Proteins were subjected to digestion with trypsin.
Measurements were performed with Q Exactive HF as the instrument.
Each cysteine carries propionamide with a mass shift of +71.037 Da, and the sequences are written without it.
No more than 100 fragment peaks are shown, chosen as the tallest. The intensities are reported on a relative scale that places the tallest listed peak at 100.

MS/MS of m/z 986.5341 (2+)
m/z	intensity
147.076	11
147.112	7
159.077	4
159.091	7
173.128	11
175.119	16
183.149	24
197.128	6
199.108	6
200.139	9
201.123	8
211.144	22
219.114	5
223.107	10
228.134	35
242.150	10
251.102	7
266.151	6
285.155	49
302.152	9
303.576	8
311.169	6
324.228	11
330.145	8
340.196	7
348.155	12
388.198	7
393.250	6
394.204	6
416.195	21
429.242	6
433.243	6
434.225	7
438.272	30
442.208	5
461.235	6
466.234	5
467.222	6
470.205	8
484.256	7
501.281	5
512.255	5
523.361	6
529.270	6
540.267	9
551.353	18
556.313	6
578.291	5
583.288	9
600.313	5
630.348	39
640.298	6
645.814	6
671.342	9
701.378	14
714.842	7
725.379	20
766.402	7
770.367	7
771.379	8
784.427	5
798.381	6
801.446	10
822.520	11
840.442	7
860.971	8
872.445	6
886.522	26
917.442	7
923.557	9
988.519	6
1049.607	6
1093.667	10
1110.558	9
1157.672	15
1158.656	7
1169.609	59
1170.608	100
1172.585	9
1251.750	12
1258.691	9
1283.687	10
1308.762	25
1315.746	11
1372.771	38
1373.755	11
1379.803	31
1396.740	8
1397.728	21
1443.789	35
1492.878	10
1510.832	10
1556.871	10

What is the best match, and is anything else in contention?
NLGMIAGGTGITPM[+15.9949]LQLIR 90%

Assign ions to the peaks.
285.155  b3
1372.771  y13
1443.789  y14
228.134  b2
1379.803  y14-64
886.522  y7
1308.762  y13-64
416.195  b4
175.119  y1
1157.672  y10
1315.746  y12
822.520  y7-64
242.150  internal IAG
1093.667  y10-64
1556.871  y15
1492.878  y15-64
583.288  b6-17
200.139  a2
302.152  internal LGM
388.198  a4
529.270  b5
872.445  b10
798.381  b9-17
600.313  b6
512.255  b5-17
Likely co-fragmented peptide: SYPILNIPEELAPVATDK, 2+, precursor 985.53. Ions: y1 147.112, b2 251.102, b3 348.155, y4 434.225, b4 461.235, y6 630.348, y7 701.378, b7 801.446, y11 1169.609